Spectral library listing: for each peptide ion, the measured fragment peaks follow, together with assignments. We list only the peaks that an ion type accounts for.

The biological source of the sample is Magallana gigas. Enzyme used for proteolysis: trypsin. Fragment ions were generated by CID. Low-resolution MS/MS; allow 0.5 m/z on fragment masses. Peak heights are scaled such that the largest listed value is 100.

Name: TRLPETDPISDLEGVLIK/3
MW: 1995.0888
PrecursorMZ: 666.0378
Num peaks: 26
373.3 14 y3
456.0 12 b8(2+)
472.4 5 y4
487.2 5 y9(2+)
503.4 8 b9-H2O(2+)
512.5 45 b9(2+)
529.4 26 y5
530.5 6 y5 M+1
556.1 26 b10(2+)
592.6 49 y11(2+)
597.3 5 b5
613.3 11 b11(2+)
658.5 22 y6
734.7 65 b13(2+)
762.8 9 b14(2+)
771.5 6 y7
803.7 10 b15-H2O(2+)
812.8 62 b15(2+)
868.9 19 b16(2+)
886.6 9 y8
887.6 5 y8 M+1
916.8 14 b17-H2O(2+)
925.8 100 b17(2+)
973.5 29 y9
974.5 13 y9 M+1
1023.5 8 b9
Certainty: near certain